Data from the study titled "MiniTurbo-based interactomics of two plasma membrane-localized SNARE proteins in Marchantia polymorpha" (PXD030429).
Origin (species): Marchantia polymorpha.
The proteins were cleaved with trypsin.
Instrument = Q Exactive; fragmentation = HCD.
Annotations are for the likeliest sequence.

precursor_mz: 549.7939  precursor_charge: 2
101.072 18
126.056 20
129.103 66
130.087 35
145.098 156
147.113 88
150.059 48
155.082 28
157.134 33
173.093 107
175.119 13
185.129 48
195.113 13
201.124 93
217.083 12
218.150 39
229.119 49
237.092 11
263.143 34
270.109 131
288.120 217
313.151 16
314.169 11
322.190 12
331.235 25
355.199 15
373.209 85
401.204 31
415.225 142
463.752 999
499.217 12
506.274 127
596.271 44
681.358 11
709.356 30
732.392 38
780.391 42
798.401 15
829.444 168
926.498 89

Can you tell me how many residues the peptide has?
The peptide has 11 residues.

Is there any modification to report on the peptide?
No modifications to list.

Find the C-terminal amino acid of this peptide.
That is lysine (K).

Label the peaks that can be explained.
147.113,y1 +K
218.150,y2 +A
331.235,y3 +L
732.392,y7
829.444,y8 +P
415.225,y8(2+)
926.498,y9 +P
463.752,y9(2+)
173.093,b2 +TA
129.103,y1-18
130.087,y1-17
201.124,y2-17
155.082,b2-18
145.098,a2
157.134,int(LA-28)
185.129,int(LA)
195.113,int(PP)
499.217,int(PSNAE)
596.271,int(PPSNAE)

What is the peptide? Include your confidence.
TAPPSNAELAK
Certainty: 99%
Lower-ranked matches: -

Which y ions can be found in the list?
y1, y2, y3, y7, y8 and y9.

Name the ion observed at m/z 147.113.
m/z 147.113 is y1: the last residue (K), charge 1+.

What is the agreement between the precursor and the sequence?
Referenced to the computed m/z of 549.7931, the error is +1.4 ppm.